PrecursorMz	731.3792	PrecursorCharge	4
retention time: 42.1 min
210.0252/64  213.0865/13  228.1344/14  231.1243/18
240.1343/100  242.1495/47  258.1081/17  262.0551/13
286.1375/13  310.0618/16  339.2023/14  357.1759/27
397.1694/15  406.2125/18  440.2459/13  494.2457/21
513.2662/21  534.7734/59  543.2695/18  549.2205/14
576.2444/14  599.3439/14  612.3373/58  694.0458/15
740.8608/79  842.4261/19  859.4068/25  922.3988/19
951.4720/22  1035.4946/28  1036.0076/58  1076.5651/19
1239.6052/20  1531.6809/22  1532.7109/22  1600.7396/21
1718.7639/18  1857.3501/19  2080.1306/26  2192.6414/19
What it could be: {"VQEVGVLQPAAISVYEYYNQKHC(cam)VK": 0.90}
Modifications: carbamidomethylation on C23; Elemental formula: C132H204N34O39S; Theoretical neutral mass: 2921.4746 Da; Mass error: +4.5 ppm; Intensity explained: 37%; Backbone bonds with an ion: 11 of 24; Observed mass: 2921.488 Da
Fragment assignments: 406.2125 y3, 543.2695 y4, 1239.6052 y9, 1531.6809 y11, 859.4068 y13^2+, 951.4720 y15^2+, 1035.4946 y17^2+, 228.1344 b2, 357.1759 b3, 513.2662 b5, 612.3373 b6, 240.1343 int. PAA, 286.1375 int. EVG, 339.2023 int. LQP

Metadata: Source organism: Salmo salar. The study tested how diets with graded levels of black soldier fly larvae meal or paste, replacing part of the protein of a fishmeal and plant protein control diet, affect gut health, immune response and the skin mucus proteome of pre-smolt Atlantic salmon. Seven diets (two controls, three larvae meal levels, two larvae paste levels) were fed to triplicate tanks for seven weeks, and skin mucus from three fish per diet was analysed by label-free proteomics. Recorded for this sample: material: skin mucus; time: 7 weeks of feeding. Proteins were subjected to digestion with trypsin. Instrument used: Q Exactive. Fragmentation used: HCD.